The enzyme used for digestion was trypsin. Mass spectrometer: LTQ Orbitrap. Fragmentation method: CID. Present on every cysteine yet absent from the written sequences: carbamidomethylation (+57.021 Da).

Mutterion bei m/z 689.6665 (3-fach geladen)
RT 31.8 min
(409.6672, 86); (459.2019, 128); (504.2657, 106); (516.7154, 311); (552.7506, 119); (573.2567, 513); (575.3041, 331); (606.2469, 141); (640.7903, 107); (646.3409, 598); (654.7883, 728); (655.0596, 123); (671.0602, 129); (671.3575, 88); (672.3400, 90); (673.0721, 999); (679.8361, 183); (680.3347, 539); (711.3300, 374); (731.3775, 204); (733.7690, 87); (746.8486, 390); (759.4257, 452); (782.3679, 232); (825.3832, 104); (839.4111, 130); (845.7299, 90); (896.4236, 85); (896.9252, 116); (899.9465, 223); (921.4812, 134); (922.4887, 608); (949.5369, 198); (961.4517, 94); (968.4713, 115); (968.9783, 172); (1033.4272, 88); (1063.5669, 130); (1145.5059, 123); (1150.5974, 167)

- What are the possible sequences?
  MHEAHPDVDIYIAALDEK
ID confidence: 99%

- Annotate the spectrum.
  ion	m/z
y4+	504.2657
y5+	575.3041
y6+	646.3409
y7+	759.4257
y8+	922.4887
y10+	1150.5974
y13++	731.3775
y16++	899.9465
y17++	968.4713
b5+	606.2469
b7++	409.6672
b8++	459.2019
b9++	516.7154
b10+	1145.5059
b10++	573.2567
b11++	654.7883
b12++	711.3300
b13++	746.8486
b14++	782.3679
b16++	896.4236
b16++ iso1	896.9252
y17++ iso1	968.9783

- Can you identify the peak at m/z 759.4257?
  m/z 759.4257 is labelled y7+, which refers to the last 7 residues (IAALDEK), charge 1+.

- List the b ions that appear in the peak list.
  b5, b7, b8, b9, b10, b11, b12, b13, b14 and b16.